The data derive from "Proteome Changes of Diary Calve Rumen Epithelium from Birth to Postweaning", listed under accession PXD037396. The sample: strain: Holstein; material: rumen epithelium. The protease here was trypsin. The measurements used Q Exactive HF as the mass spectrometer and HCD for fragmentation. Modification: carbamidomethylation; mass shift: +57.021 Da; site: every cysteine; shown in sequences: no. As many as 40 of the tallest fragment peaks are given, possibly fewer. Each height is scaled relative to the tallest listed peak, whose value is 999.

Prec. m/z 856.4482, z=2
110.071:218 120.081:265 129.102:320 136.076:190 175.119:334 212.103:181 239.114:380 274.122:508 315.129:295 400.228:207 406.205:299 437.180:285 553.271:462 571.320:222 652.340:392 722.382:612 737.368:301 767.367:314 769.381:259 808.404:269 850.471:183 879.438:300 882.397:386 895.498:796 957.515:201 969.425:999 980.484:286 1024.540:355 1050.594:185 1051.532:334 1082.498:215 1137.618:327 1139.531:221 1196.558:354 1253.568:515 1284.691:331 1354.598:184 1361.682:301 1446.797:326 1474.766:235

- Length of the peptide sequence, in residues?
  15 residues in total.

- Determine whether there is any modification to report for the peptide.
  Modifications to report: none.

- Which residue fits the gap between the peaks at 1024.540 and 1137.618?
  The difference is 113.078, which corresponds to leucine or isoleucine (L/I), residue mass 113.084.

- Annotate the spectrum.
  175.12 [y1], 400.23 [y3], 895.50 [y8], 1024.54 [y9], 1137.62 [y10], 1284.69 [y11], 315.13 [b3], 120.08 [immonium F]

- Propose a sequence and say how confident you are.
  GEQLFLEPELGVPQR
Est. probability: 99%

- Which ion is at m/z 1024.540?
  The ion y9 gives the peak at m/z 1024.540; it corresponds to the last 9 residues (EPELGVPQR), charge 1+.

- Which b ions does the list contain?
  b3.